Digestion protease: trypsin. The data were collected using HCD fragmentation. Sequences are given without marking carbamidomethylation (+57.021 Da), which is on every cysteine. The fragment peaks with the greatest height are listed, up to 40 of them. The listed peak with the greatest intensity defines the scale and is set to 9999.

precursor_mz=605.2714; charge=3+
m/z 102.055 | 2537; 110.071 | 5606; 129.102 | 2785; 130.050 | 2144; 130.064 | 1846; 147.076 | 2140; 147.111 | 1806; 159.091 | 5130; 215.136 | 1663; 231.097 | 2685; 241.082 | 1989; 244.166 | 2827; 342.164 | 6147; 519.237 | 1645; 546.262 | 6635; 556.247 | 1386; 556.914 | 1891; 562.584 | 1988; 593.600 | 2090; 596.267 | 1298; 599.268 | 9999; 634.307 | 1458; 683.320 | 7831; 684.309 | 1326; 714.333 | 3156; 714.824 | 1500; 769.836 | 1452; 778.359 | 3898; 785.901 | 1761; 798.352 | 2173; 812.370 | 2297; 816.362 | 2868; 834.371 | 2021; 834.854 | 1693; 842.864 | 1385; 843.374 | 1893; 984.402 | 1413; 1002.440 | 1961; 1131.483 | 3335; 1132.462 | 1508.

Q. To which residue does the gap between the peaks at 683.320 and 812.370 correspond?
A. The match is glutamate (E): gap 129.050, residue mass 129.043.

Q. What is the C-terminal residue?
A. Glutamine [Q].

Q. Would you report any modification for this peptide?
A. None.

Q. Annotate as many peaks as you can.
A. y1 +Q = 147.076 | y5 = 546.262 | y6 +H = 683.320 | y6²⁺ = 342.164 | y7 +E = 812.370 | y12²⁺ = 714.333 | y13²⁺ +Q = 778.359 | b7 = 816.362 | b8 +W = 1002.440 | b9 +E = 1131.483 | b14²⁺ = 834.371 | y1-NH3 = 130.050 | b2-H2O = 241.082 | b7-H2O = 798.352 | a1 = 102.055 | a2 = 231.097 | precursor-H2O³⁺ = 599.268 | immonium H = 110.071 | immonium W = 159.091

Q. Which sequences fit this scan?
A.
1. EEQARMAWEHGRGEQ (prob. 99%)

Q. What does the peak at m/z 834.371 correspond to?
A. Peak at m/z 834.371, assigned b14²⁺: the first 14 residues (EEQARMAWEHGRGE), charge 2+.

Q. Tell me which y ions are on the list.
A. y1, y5, y6, y7, y12 and y13.